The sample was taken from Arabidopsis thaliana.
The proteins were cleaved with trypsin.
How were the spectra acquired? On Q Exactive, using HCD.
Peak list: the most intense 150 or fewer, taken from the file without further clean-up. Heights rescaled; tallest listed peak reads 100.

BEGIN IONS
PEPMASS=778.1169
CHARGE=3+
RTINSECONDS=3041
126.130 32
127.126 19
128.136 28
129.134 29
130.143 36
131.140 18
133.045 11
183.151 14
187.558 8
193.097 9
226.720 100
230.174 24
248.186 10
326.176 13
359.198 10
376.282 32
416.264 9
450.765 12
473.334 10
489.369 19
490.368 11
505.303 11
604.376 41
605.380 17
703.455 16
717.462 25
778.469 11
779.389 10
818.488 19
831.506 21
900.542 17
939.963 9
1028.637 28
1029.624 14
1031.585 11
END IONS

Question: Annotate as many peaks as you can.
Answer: 376.282: y1 +K(+229.16), 489.369: y2 +I, 818.488: y5 +DVD, 1028.637: y7 +PL, 505.303: b3 +(+229.16)-AGF, 604.376: b4 +V, 717.462: b5 +L, 831.506: b6 +N, 326.176: int(PLD), 133.045: imm. C(cam), 230.174: tag ion, 126.130: tag reporter, 127.126: tag reporter, 128.136: tag reporter, 129.134: tag reporter, 130.143: tag reporter, 131.140: tag reporter, 490.368: y2 13C, 605.380: b4 13C, 1029.624: y7 13C

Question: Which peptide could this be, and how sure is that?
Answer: (+229.16)-AGFVLNC(+57.02)LEAPLDVDIK(+229.16) (98%)

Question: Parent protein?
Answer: (thale cress) hypothetical protein (AT9943_LOCUS613, A0A7G2DV64), residues 186 to 202 (not unique: other genes encoding it, 3).

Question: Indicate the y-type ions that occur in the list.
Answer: y1, y2, y5 and y7.

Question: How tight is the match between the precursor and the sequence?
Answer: The m/z calculates to 778.1044, so the error is +16.1 ppm.